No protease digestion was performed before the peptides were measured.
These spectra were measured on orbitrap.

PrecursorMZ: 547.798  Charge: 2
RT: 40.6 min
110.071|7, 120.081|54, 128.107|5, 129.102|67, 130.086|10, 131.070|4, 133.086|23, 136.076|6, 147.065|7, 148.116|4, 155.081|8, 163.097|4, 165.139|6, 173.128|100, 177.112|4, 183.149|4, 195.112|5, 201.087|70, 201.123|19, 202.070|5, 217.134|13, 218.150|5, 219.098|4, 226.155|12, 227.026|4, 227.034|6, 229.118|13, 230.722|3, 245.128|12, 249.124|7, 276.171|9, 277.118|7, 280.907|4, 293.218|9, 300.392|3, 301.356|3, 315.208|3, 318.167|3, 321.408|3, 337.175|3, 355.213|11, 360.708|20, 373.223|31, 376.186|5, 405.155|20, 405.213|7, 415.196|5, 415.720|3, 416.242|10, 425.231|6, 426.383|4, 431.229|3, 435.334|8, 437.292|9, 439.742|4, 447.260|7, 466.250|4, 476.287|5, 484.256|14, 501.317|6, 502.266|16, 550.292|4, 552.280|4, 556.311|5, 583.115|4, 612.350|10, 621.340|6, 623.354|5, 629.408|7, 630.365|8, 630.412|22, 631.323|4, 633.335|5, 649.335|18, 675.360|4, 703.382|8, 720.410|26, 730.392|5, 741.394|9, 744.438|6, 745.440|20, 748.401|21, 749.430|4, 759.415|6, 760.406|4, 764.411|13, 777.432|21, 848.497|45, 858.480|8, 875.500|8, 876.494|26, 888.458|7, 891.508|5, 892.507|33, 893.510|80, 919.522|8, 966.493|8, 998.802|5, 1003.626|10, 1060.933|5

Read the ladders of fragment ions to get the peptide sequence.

Precursor m/z 547.798 at 2+ works out to 1093.581 Da neutral mass.

y fragments, read from the C-terminus, starting with one water and one proton (19.018):
y2 219.098: +200.080 = possibly A + E, or C + P (order not shown)
y3 318.167: +99.069 = V
y(n) 966.493: +648.326 = a gap that this step does not resolve
End of the y ladder to MH+: 128.10 = K

The b ladder begins at 1.007 (a proton) and is read from the N-terminus:
b2 226.155: +225.148 = possibly K + P (order not shown)
b3 373.223: +147.068 = F
b4 501.317: +128.094 = K
b5 630.365: +129.048 = E
b6 777.432: +147.067 = F
b7 876.494: +99.062 = V
From: last b ion; to: whole peptide (MH+ - H2O); difference: 200.08 = possibly A + E (order not shown)

Joining the ladders at b 226.155 and y 966.493: 97.05 = P

Combined: KPFKEFV[gap 200.080]. These steps give only the mass of each gap.

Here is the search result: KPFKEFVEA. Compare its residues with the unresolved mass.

The gap of 200.080 is EA, calculated 200.080.
Total: 1093.581 Da calculated, 1093.581 Da from the precursor.

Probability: 0.99
Assigned peaks:
immonium F: 120.081
y(2)-H2O: 201.087
y(2): 219.098
b(2): 226.155
y(3): 318.167
b(3)-H2O: 355.213
b(3): 373.223
EFV internal: 376.186
FKE internal: 405.213
b(4): 501.317
PFKE internal: 502.266
FKEF internal: 552.280
b(5)-H2O: 612.350
b(5): 630.365
PFKEF internal: 649.335
PFKEFV internal: 748.401
a(6): 749.430
b(6)-H2O: 759.415
b(6)-NH3: 760.406
b(6): 777.432
b(7)-H2O: 858.480
b(7): 876.494
y(8): 966.493